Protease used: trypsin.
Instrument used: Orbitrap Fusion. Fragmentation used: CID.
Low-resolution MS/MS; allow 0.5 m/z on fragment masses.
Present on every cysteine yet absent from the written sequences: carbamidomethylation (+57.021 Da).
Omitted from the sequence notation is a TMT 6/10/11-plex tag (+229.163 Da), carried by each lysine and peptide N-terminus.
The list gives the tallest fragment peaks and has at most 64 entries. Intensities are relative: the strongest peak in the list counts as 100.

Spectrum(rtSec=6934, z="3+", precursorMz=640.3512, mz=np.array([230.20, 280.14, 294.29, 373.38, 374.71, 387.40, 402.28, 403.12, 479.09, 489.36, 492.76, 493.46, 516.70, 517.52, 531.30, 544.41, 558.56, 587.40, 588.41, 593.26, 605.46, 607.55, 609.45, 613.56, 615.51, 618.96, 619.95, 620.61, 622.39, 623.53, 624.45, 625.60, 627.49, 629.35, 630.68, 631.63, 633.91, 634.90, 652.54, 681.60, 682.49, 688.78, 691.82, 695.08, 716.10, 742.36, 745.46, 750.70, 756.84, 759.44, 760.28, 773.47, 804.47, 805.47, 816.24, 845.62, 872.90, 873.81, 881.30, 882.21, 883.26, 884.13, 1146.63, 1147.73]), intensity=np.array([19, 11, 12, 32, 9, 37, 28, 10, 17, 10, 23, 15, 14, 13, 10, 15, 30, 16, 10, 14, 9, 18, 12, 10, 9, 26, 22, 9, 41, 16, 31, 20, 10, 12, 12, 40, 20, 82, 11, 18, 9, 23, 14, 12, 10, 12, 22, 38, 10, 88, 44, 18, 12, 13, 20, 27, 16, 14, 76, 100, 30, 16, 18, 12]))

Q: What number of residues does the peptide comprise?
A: Its length is 11 residues.

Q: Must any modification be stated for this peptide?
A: No reportable modification.

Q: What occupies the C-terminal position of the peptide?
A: That is arginine (R).

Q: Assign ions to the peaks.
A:
mz,ion
294.29,b1(2+)
387.40,b2(2+)
402.28,y3
403.12,y3 13C
492.76,b4(2+)
531.30,y4
558.56,b5(2+)
587.40,b1
695.08,b7(2+)
745.46,a2
759.44,b8(2+)
773.47,b2
804.47,y6
816.24,b9(2+)
872.90,b10(2+)
1146.63,y9
1147.73,y9 13C

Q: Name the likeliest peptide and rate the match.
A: KWPNMCIEINR (confidence 99%)

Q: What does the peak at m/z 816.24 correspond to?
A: At m/z 816.24: b9(2+), corresponding to the first 9 residues (KWPNMCIEI), charge 2+.

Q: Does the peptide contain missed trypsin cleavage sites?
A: 1 skipped, after K1.